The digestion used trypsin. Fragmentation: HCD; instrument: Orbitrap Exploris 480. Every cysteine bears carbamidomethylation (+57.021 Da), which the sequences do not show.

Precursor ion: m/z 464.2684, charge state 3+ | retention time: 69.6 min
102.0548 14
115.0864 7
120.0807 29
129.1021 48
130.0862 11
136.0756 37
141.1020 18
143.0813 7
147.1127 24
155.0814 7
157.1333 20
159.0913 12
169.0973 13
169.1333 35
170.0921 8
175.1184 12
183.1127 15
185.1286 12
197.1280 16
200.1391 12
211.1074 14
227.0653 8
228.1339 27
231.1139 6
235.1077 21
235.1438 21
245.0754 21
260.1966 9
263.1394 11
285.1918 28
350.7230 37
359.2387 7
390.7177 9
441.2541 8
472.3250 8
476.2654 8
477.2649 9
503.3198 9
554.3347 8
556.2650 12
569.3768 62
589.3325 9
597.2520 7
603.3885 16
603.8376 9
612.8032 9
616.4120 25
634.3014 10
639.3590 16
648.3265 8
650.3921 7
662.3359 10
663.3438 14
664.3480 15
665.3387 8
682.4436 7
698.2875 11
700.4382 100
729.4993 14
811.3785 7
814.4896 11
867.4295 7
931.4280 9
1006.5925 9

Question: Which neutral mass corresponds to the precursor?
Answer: 1389.783 Da, from (m/z − 1.00728) × 3.

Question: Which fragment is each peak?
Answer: 147.11 [y1] | 260.20 [y2] | 503.32 [y4] | 1006.59 [y8] | 603.84 [y10^2] | 639.36 [y11^2] | 185.13 [b2] | 129.10 [y1-H2O] | 130.09 [y1-NH3] | 157.13 [a2] | 102.05 [E immonium] | 136.08 [Y immonium]

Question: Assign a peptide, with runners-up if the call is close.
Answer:
#1 IAAENYILDKLK	0.99

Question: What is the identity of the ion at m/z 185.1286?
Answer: Ion b2 is the peak at m/z 185.1286: the first 2 residues (IA), charge 1+.